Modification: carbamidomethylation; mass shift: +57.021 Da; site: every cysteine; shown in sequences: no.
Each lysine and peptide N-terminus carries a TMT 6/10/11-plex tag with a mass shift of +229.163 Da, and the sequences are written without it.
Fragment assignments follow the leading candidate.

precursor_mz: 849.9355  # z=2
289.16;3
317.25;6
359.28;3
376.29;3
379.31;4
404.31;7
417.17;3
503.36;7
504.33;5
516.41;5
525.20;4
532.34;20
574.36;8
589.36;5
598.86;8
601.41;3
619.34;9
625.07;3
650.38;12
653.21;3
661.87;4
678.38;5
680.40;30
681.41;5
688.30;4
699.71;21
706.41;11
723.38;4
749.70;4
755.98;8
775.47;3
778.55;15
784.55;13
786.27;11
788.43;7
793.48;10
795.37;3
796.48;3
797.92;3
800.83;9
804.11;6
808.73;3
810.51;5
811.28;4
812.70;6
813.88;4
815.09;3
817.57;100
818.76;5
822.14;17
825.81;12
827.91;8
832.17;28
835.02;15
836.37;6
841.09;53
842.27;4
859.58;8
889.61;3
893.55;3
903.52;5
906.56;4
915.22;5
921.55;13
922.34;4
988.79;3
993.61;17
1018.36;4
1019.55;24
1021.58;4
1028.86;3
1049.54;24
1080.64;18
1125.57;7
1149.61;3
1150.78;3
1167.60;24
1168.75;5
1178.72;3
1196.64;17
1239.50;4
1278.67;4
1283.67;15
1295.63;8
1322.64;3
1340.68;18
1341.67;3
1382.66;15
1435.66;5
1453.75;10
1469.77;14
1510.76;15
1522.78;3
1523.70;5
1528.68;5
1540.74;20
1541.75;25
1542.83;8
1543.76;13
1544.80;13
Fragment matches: 841.09 precursor-H2O++, 1049.54 b8, 1167.60 y11, 532.34 b3, 1340.68 b11, 1080.64 y10, 1196.64 b9, 993.61 y9, 778.55 y7, 1382.66 y13, 1283.67 b10, 1510.76 b13, 921.55 b7, 650.38 y6, 706.41 b5, 793.48 b6, 1453.75 b12, 619.34 b4, 1295.63 y12, 404.31 b2, 503.36 y5, 317.25 b1, 1435.66 b12-H2O, 678.38 a5, 903.52 b7-H2O, 1168.75 y11 iso1, 1278.67 y12-NH3, 688.30 b5-H2O, 1021.58 a8, 906.56 y8, 376.29 a2, 1341.67 b11 iso1, 1322.64 b11-H2O, 775.47 b6-H2O, 289.16 a1, 1149.61 y11-H2O, 893.55 a7, 359.28 y3, 601.41 b4-H2O
Peptide matches:
  SSQSSSQQFSGIGR[Methyl]	0.90
Theoretical neutral mass: 1697.8536 Da
Share of listed intensity explained: 41%
From protein: Probable ATP-dependent RNA helicase DDX17 (DDX17, Q92841)

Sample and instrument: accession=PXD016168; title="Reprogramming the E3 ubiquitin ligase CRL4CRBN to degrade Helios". The sample was sourced from Homo sapiens. Recorded for this sample: run type: fraction series; strain: Jurkat; material: cells; health: T-cell acute lymphoblastic leukemia cell line; time: 4 hours; tmt channels: vehicle (DMSO) x3, ALV1 1 µM, ALV2 1 µM; fraction: 8. Peptides were generated by digestion with trypsin. The instrument in this experiment was Orbitrap Fusion Lumos; ions were fragmented by CID. Fragment tolerance: 0.5 m/z.